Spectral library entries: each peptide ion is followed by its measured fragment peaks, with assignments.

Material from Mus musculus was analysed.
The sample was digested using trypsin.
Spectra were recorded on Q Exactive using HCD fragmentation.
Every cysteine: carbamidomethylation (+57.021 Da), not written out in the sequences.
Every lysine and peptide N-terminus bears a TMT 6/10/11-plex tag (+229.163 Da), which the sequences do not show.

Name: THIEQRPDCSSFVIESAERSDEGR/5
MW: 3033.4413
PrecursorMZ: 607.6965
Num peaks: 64
102.0556 3 E immonium
103.0548 3
110.0719 3 H immonium
112.0874 4 R-17 immonium
120.0812 40 F immonium
158.0927 7 y_1-17
175.1193 18 y_1
185.1654 5
215.1142 3 y_2-17
215.1392 6 internal IE-28
218.0945 4
219.1497 3
220.6449 9
230.1707 10 tag ion
232.1408 23 y_2
234.6422 4 b_2^2
243.1341 3 internal IE
315.2599 8
331.2186 7 b_1
343.1725 3 y_3-18
343.2551 3
360.1750 6 y_6^2
361.1834 27 y_3
402.8865 5 b_8^3
440.2829 4 a_2
446.8972 3
451.2310 4
468.2777 22 b_2
479.2375 3
497.2487 3 internal QRPD
501.7819 3
502.2440 4
503.7321 17 y_9^2
531.7938 4
544.2990 3
544.8013 100
559.2478 6 y_10-18^2
563.2435 5 y_5
567.7954 3
568.2534 12 y_10^2
576.8004 70
603.8259 15 b_8^2
624.7950 22 y_11^2
638.3766 3
638.8384 3
646.2795 4
674.3286 8 y_12^2
683.8401 3 b_9^2
710.4053 4 b_4
713.3593 3
718.8535 3
727.3591 3 b_10^2
747.8650 5 y_13^2
756.8738 6
761.8677 13 b_11-18^2
770.8740 9 b_11^2
775.3238 6
830.4109 8
835.4013 3 b_12-18^2
844.4061 7 b_12^2
888.4082 5
914.4861 3
987.4784 3
989.4272 3 y_9-17
Conf.: 0.99

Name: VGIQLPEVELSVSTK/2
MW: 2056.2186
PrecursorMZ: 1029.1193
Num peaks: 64
101.0715 3 Q immonium
110.0719 5
120.0812 3
136.0759 3
173.1499 2
175.1192 4
175.1568 3
176.1600 4
186.1532 4
188.1599 10
199.1082 3 internal PE-28
201.1241 1 internal LS
211.1445 1 internal LP
227.1029 13 internal PE
229.1675 3
230.1706 100 tag ion
248.1813 2
298.1766 1
299.1721 3 internal GIQ
301.2441 27 a_1
326.1708 7 internal PEV
329.2391 31 b_1
358.2646 3 a_2
376.2761 28 y_1
386.2605 45 b_2
433.2979 2
455.2143 7 internal PEVE
471.3505 21 a_3
477.3240 16 y_2
498.3656 2
499.3448 39 b_3
516.3716 12
540.3049 1
546.3449 2 y_3-18
564.3564 35 y_3
568.2987 3 internal PEVEL
583.4138 1
599.4090 18 a_4
627.4034 100 b_4
663.4240 13 y_4
696.4958 1
712.4933 16 a_5
740.4877 28 b_5
750.4561 13 y_5
812.1669 3
863.5406 11 y_6
966.5898 6 b_7
992.5858 7 y_7
1020.6188 1
1021.1076 4
1065.6530 3 b_8
1066.6567 4
1091.6484 3 y_8
1092.6526 5
1194.6902 4 b_9
1300.7416 3
1308.7826 2
1317.7485 19 y_10
1395.8215 1
1431.8339 4
1476.8752 1
1730.0084 2
1900.0803 1
1902.0948 3
Conf.: 0.99